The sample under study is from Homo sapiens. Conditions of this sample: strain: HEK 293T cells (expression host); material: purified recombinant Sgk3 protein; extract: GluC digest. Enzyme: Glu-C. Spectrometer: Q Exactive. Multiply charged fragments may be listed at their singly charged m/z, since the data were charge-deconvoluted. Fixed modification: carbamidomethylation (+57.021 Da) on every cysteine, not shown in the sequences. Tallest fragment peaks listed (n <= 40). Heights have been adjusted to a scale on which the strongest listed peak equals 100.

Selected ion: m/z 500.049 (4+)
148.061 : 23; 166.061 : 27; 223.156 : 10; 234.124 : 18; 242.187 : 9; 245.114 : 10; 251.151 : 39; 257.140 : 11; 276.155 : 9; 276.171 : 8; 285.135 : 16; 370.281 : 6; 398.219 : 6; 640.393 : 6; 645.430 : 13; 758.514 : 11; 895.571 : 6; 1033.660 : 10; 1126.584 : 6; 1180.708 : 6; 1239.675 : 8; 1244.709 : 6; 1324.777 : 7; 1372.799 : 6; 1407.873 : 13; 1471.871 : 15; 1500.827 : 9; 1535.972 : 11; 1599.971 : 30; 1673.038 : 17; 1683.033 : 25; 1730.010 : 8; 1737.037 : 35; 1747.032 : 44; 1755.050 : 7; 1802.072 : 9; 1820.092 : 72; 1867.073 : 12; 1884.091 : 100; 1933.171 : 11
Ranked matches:
  IHFKVKM[Oxidation]TTHLKKLKE | 0.99
Modified residues: oxidation on M7
Calculated mass: 1996.1656 Da
Explained intensity: 75%
From protein: Small ubiquitin-related modifier 1 (SUMO1, P63165)
Position in protein: 34-49
Protein's organism: Homo sapiens
Observed mass: 1996.167 Da
Interpreted peaks: 148.061 y1; 223.156 a2; 242.187 internal-LK; 251.151 b2; 257.140 internal-HF-CO; 276.155 y2; 276.171 internal-FK; 285.135 internal-HF; 370.281 internal-LKK; 398.219 b3; 645.430 y5; 758.514 y6; 895.571 y7; 1180.708 y10-CH4SO; 1239.675 b10; 1244.709 y10; 1372.799 y11; 1407.873 y12-CH4SO; 1471.871 y12; 1535.972 y13-CH4SO; 1599.971 y13; 1683.033 y14-CH4SO; 1730.010 y14-NH3; 1747.032 y14; 1820.092 y15-CH4SO; 1867.073 y15-NH3; 1884.091 y15